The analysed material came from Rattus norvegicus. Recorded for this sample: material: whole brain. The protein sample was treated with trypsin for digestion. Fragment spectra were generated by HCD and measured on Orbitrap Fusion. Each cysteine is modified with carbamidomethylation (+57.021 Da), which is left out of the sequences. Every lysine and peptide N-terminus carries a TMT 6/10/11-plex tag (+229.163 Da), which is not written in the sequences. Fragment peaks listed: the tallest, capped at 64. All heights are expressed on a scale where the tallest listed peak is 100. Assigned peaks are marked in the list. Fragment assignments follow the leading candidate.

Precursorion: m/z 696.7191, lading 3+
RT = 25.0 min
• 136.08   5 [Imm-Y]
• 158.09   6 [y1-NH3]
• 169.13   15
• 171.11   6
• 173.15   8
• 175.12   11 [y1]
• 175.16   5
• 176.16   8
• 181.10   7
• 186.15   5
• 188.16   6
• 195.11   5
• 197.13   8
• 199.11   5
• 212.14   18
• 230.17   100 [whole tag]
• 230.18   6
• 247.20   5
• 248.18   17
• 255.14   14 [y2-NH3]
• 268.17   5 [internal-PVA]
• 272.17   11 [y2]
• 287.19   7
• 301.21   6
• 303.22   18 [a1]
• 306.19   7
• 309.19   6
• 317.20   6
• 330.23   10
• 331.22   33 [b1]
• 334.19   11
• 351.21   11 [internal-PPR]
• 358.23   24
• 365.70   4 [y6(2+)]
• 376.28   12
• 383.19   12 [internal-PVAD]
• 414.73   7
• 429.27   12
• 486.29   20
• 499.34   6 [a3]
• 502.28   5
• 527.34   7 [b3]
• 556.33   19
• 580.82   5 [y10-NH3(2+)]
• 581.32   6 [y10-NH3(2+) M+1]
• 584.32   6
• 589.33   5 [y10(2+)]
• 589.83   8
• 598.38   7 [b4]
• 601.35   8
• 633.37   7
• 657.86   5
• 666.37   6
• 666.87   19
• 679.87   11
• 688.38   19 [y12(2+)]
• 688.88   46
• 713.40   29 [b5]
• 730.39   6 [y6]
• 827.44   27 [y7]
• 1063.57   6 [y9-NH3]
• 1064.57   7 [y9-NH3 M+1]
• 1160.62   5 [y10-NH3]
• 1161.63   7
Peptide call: TPVADPTPPRPPPYTPR [confident]
Explained intensity: 48%; Bonds covered: 9 of 16; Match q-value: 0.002; From protein: DnaJ homolog subfamily C member 30, mitochondrial (Dnajc30, A6J0F1); Location: 123-139; Order not fixed by the main ion series: P2-V3, P6-T7, P8-R10, P12-T15